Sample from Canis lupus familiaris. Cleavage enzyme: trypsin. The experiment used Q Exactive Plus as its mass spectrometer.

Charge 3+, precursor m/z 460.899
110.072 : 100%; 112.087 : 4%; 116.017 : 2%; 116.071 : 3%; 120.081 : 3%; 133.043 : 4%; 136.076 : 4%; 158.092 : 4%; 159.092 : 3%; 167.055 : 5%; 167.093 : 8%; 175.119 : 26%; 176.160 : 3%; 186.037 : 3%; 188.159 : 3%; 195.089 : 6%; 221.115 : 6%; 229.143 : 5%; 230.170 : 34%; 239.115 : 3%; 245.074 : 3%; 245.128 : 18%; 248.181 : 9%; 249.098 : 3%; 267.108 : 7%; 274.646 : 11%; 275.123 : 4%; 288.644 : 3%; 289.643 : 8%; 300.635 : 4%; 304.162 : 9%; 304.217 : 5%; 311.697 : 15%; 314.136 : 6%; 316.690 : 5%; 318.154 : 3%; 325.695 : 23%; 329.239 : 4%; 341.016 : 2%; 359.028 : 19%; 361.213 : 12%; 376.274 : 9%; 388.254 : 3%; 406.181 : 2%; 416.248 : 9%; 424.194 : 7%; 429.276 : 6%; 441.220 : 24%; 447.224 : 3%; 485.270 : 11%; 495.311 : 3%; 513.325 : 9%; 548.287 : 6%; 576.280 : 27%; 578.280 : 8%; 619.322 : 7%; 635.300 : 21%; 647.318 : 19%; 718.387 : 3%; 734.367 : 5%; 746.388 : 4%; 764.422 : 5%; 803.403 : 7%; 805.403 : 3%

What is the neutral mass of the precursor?
Taking the proton mass 1.00728 off the m/z and then multiplying by 3 gives 1379.675 Da.

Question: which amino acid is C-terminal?
Arginine, i.e. R.

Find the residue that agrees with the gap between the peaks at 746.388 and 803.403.
The residue matching the gap of 57.015 is glycine (G), residue mass 57.021.

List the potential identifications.
[TMT6plex]-WC[Carbamidomethyl]AVGHHER, almost certain, 99%

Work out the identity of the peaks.
110.072 H immonium, 112.087 R-17 immonium, 133.043 C(cam) immonium, 158.092 y1-17, 159.092 W immonium, 167.093 GH-28 internal, 175.119 y1, 195.089 GH internal, 221.115 y3^2, 230.170 intact tag, 239.115 HE-28 internal, 249.098 HE-18 internal, 267.108 HE internal, 275.123 HH internal, 289.643 y4^2, 304.162 y2, 318.154 y5^2, 388.254 a1, 416.248 b1, 424.194 y3-17, 441.220 y3, 548.287 a2, 576.280 b2, 578.280 y4, 619.322 a3, 635.300 y5, 647.318 b3, 718.387 a4, 734.367 y6, 746.388 b4, 803.403 b5, 805.403 y7

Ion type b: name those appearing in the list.
b1, b2, b3, b4 and b5.

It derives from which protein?
Transferrin-like domain-containing protein (LOC477072, A0A8I3SCJ9), residues 361 to 369; it is shared, with other genes numbering 1.

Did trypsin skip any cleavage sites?
Count: 0.